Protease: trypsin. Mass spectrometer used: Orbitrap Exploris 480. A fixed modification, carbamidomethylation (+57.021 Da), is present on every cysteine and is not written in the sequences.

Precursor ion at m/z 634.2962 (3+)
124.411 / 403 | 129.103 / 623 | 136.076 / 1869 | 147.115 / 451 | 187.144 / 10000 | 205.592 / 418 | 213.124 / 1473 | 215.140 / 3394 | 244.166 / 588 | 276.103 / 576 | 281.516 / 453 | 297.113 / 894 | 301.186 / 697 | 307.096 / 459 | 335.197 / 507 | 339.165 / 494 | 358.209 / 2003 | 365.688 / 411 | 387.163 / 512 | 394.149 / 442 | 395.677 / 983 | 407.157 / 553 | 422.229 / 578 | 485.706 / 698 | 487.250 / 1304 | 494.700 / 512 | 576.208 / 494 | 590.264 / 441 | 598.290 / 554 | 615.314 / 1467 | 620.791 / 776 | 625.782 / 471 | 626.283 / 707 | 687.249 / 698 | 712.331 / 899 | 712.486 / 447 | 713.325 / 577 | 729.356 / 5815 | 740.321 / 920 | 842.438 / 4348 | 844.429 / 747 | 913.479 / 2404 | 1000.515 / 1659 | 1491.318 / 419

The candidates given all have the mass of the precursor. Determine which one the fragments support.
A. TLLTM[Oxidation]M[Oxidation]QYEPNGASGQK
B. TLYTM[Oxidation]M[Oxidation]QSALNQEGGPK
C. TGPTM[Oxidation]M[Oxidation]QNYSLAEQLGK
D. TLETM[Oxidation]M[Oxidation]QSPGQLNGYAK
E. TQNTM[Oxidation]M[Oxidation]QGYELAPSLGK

The answer is B.

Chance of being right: 0.99
Peaks accounted for:
- 147.12: y1
- 244.17: y2
- 301.19: y3
- 358.21: y4
- 487.25: y5
- 615.31: y6
- 729.36: y7
- 842.44: y8
- 913.48: y9
- 1000.52: y10
- 215.14: b2
- 626.28: b5
- 129.10: y1-H2O
- 598.29: y6-NH3
- 712.33: y7-NH3
- 187.14: a2
- 276.10: int(M[Oxidation]Q)
- 136.08: Imm-Y